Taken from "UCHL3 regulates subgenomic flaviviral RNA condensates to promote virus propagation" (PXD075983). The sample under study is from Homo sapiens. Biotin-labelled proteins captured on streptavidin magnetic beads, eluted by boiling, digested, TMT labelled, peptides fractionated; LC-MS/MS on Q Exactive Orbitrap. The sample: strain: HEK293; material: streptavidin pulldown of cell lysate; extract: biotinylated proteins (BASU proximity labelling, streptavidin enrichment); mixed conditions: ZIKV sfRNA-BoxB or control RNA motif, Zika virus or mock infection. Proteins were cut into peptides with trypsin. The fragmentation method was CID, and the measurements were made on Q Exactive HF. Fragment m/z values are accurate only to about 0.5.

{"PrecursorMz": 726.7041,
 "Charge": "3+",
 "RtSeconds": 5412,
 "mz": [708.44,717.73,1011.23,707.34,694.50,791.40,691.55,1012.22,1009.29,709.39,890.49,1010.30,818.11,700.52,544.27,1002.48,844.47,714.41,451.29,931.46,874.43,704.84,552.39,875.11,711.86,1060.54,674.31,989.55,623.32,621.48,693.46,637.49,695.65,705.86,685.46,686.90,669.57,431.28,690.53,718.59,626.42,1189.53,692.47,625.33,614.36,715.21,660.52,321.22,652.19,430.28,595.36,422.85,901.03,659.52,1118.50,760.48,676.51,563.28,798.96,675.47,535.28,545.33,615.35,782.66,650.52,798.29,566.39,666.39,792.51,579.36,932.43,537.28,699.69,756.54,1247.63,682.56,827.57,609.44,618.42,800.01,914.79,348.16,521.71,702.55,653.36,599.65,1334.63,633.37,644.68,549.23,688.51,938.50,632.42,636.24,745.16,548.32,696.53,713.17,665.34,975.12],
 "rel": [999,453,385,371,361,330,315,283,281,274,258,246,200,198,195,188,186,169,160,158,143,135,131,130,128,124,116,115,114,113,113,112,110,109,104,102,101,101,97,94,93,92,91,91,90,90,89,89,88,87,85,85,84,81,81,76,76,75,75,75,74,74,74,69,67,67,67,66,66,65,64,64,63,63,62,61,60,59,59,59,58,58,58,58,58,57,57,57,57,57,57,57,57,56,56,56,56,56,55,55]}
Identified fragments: 431.28: y3; 544.27: y4; 707.34: y5; 844.47: y6; 422.85: y6^2; 931.46: y7; 1060.54: y8; 1189.53: y9; 595.36: y9^2; 694.50: y11^2; 563.28: b2; 676.51: b3; 791.40: b4; 890.49: b5; 989.55: b6; 1118.50: b7; 1247.63: b8; 1334.63: b9; 818.11: b11^2; 874.43: b12^2; 938.50: b13^2; 1002.48: b14^2; 685.46: y11-H2O^2; 535.28: a2; 792.51: b4 M+1; 932.43: y7 M+1
Candidate peptides:
- [+304.2071]-EELDVVEESHYIQQR - secure
Mods: a TMTpro tag on the N-terminus
Theoretical neutral mass: 2177.0925 Da
Precursor error: -0.9 ppm
Cleavages seen: 13 of 14
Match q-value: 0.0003
Source protein: DNA excision repair protein ERCC-6-like (ERCC6L, Q2NKX8)
Residues: 686-700
Taxon: Homo sapiens
Stretches of unproven order: E1-E2